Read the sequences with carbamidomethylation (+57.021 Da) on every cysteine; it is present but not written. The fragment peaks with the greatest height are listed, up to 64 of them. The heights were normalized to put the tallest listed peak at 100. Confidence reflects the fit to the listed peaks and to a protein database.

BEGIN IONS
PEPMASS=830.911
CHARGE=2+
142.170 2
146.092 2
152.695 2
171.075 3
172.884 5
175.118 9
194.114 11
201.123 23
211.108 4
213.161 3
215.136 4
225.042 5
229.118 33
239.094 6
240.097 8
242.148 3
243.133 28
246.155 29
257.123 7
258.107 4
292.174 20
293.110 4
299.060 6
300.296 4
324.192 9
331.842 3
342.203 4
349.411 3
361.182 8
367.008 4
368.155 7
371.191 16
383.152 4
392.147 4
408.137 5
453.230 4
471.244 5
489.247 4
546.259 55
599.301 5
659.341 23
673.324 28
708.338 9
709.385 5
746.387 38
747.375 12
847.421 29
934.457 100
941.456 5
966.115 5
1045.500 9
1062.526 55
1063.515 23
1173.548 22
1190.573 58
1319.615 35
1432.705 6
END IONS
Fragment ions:
y1 +R	175.12
y2 +A	246.16
y3 +D	361.18
y4 +Q	489.25
y5 +G	546.26
y6 +L	659.34
y7 +S	746.39
y8 +T	847.42
y9 +S	934.46
y10 +Q	1062.53
y11 +Q	1190.57
y12 +E	1319.62
y13 +L	1432.71
b2 +EV	229.12
b3 +L	342.20
b4 +E	471.24
b5 +Q	599.30
y10-17	1045.50
y11-17	1173.55
y13-17(2+)	708.34
b2-18	211.11
b3-18	324.19
b4-18	453.23
a2	201.12
internal-VL	213.16
internal-LE-28	215.14
internal-EQ-18	240.10
internal-LE	243.13
internal-QQ	257.12
internal-EQ	258.11
internal-LEQ	371.19
Candidates:
- EVLEQQSTSLGQDAR 0.99
Backbone bonds with an ion: 13 of 14; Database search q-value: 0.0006; Specificity: one end was not made by the enzyme

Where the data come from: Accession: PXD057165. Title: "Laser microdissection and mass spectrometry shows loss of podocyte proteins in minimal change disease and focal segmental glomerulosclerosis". Sample organism: Homo sapiens. Recorded for this sample: material: kidney glomeruli (laser-microdissected, FFPE biopsy); clinical group: control (time zero kidney transplant). Digestion of the proteins employed trypsin. What were the spectra measured on? Q Exactive.